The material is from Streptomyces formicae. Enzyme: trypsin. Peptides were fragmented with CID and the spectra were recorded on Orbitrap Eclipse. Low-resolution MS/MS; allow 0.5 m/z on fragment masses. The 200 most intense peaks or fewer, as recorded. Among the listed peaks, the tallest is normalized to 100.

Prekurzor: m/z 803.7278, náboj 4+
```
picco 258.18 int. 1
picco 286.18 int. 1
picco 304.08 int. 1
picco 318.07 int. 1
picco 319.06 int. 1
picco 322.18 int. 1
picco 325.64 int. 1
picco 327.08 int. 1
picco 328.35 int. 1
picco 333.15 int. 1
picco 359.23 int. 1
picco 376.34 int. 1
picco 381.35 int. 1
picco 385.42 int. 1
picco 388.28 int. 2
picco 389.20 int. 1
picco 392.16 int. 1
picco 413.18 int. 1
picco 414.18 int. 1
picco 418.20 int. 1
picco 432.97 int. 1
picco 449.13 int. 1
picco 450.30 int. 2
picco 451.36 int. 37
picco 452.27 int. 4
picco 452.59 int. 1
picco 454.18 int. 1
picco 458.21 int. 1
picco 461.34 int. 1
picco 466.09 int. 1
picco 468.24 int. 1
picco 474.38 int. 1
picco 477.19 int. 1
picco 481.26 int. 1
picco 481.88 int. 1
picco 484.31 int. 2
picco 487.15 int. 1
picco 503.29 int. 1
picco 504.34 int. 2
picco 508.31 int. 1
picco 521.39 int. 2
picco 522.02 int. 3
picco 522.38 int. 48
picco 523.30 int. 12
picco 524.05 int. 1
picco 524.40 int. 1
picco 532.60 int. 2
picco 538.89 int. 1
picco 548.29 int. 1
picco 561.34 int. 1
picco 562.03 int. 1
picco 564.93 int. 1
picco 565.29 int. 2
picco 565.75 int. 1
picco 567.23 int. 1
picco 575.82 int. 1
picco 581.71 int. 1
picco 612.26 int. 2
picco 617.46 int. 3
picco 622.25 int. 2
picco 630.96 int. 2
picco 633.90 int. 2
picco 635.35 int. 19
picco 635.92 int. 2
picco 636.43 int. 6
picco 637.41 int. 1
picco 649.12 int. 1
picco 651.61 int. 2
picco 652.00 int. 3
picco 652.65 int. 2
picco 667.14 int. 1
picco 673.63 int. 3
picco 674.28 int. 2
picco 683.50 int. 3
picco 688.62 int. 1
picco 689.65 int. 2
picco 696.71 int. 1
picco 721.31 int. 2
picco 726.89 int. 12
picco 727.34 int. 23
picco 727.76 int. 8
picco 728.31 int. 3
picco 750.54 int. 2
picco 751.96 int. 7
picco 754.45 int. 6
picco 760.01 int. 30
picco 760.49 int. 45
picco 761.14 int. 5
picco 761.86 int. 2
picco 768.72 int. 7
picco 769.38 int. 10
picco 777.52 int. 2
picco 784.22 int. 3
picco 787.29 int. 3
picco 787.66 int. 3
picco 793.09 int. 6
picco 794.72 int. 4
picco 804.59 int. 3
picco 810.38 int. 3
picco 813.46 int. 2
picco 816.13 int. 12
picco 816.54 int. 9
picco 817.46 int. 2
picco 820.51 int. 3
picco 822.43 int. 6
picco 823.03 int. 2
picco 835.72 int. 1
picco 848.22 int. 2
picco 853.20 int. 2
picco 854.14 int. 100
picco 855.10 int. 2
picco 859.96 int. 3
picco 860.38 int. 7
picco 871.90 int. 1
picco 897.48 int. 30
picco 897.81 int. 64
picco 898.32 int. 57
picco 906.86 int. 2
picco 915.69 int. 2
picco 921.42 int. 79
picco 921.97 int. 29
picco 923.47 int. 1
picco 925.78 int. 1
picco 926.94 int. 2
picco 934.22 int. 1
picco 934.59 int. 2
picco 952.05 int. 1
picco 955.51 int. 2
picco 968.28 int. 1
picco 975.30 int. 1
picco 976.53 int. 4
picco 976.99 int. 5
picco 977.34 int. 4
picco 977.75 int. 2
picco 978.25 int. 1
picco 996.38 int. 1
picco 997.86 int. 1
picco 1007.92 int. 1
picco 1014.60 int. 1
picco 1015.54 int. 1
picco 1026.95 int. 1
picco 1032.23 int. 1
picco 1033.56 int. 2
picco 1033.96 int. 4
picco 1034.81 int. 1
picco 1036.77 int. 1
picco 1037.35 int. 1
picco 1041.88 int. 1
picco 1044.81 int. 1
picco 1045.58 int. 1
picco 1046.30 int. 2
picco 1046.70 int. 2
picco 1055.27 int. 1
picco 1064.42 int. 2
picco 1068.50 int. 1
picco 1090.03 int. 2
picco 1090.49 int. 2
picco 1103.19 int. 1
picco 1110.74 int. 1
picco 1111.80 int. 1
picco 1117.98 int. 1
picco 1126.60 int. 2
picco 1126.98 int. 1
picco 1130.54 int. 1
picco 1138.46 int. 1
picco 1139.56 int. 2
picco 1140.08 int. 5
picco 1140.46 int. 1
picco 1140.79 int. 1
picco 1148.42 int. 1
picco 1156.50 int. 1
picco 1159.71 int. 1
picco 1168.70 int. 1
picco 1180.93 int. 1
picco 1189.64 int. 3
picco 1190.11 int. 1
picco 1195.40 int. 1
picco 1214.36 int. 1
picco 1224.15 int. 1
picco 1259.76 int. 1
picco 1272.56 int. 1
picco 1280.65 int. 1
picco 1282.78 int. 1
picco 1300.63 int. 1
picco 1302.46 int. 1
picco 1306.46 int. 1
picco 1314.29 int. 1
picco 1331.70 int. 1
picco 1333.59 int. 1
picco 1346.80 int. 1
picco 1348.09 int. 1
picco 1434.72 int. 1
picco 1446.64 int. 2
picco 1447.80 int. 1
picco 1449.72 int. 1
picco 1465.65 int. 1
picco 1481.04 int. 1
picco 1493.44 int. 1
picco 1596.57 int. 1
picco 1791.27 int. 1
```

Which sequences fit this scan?
[TMTpro]-C[Carbamidomethyl]NVVIAATGDDK[TMTpro]VNLVVSLLAK[TMTpro]
How sure: secure

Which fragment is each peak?
y2 (522.38), b4-NH3 (760.49), y1 (451.36), y3 (635.35), y2 iso1 (523.30), b13(2+) (976.53), y1 iso1 (452.27), y3-H2O (617.46), b15(2+) (1090.03), b4 (777.52)

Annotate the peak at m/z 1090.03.
m/z 1090.03 is labelled b15(2+), which refers to the first 15 residues (CNVVIAATGDDKVNL), charge 2+.

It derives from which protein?
Trk system potassium uptake protein TrkA (KY5_6007c, A0A291QHV8), residues 65 to 86.

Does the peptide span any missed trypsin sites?
missed=1; after K12.

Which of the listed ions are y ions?
y1, y2 and y3.